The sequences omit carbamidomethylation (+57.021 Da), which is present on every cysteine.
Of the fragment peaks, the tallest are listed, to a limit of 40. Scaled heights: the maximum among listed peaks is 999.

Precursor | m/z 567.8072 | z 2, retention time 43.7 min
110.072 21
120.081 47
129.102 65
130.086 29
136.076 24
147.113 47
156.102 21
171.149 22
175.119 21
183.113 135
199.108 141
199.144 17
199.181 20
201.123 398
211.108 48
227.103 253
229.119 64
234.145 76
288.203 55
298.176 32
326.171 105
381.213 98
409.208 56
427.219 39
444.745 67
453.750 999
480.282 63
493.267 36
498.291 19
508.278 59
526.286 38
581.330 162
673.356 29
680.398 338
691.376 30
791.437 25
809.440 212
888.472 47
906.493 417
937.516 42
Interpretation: EVPEVTVFSK (firm)
PTMs: none; Chemical formula: C52H83N11O17; Mass error: +2.6 ppm; Intensity explained: 86%; Cleavages seen: 8 of 9
Fragment ions:
120.081	Imm-F
129.102	y1-H2O
130.086	y1-NH3
147.113	y1
199.108	int(PE-CO)
201.123	a2
211.108	b2-H2O
227.103	int(PE)
229.119	b2
234.145	y2
298.176	a3
326.171	b3
381.213	y3
427.219	int(PEVT)
444.745	y8-H2O²⁺
453.750	y8²⁺
480.282	y4
526.286	int(PEVTV)
581.330	y5
673.356	int(PEVTVF)
680.398	y6
791.437	y7-H2O
809.440	y7
906.493	y8

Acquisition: The biological source of the sample is Homo sapiens. The experiment used HCD for fragmentation.